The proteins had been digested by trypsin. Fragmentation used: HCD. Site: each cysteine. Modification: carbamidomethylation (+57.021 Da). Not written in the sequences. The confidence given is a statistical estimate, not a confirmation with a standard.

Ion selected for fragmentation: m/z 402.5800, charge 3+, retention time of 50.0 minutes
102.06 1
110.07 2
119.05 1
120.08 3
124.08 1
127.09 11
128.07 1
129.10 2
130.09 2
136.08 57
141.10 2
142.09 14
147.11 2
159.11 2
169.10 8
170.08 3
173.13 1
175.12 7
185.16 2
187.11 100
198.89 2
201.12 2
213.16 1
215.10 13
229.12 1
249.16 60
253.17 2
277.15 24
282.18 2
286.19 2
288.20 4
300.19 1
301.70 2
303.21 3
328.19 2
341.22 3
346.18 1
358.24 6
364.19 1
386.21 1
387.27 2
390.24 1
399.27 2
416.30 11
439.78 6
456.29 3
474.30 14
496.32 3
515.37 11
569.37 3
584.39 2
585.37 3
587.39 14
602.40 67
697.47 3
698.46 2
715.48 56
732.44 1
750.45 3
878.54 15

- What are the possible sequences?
  DVLYLSVIRK (0.99)

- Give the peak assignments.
  y1 at 147.11 | y2 at 303.21 | y3 at 416.30 | y4 at 515.37 | y5 at 602.40 | y5++ at 301.70 | y6 at 715.48 | y6++ at 358.24 | y7 at 878.54 | y7++ at 439.78 | y8++ at 496.32 | b2 at 215.10 | b3 at 328.19 | y1-H2O at 129.10 | y1-NH3 at 130.09 | y2-NH3 at 286.19 | y3-NH3 at 399.27 | y5-H2O at 584.39 | y5-NH3 at 585.37 | y6-H2O at 697.47 | y6-NH3 at 698.46 | a2 at 187.11 | a3 at 300.19 | int(LS-CO) at 173.13 | int(VL-CO) at 185.16 | int(LS) at 201.12 | int(VL) at 213.16 | int(LY-CO) at 249.16 | int(LY) at 277.15 | int(YLS-H2O) at 346.18 | int(YLS) at 364.19 | int(LYL) at 390.24 | int(SVIR) at 456.29 | Imm-Y at 136.08